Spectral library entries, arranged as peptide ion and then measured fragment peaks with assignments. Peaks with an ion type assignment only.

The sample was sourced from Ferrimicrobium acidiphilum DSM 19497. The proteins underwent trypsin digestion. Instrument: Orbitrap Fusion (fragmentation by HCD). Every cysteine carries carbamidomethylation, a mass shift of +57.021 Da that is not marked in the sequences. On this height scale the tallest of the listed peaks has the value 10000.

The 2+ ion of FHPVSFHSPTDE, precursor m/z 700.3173
```
#1 257.141 Th, 2379 a2
#2 285.135 Th, 10000 b2
#3 461.191 Th, 809 y4
#4 548.220 Th, 649 y5
#5 568.293 Th, 2177 b5
#6 626.791 Th, 883 b11^2
#7 655.323 Th, 2352 int(PVSFHS)
#8 685.274 Th, 793 y6
#9 919.382 Th, 663 y8
#10 939.452 Th, 666 b8
#11 1097.488 Th, 2510 y10-H2O
#12 1115.503 Th, 9668 y10
```
Confidence in the match: 0.99

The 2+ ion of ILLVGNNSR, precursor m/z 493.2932
```
#1 185.164 Th, 970 int(LV-CO)
#2 199.180 Th, 5093 a2
#3 213.159 Th, 301 int(LV)
#4 227.175 Th, 4976 b2
#5 340.257 Th, 1005 b3
#6 490.238 Th, 336 y4
#7 547.258 Th, 7061 y5
#8 646.327 Th, 6094 y6
#9 742.386 Th, 345 y7-NH3
#10 759.411 Th, 10000 y7
#11 872.492 Th, 1692 y8
```
Confidence in the match: 0.99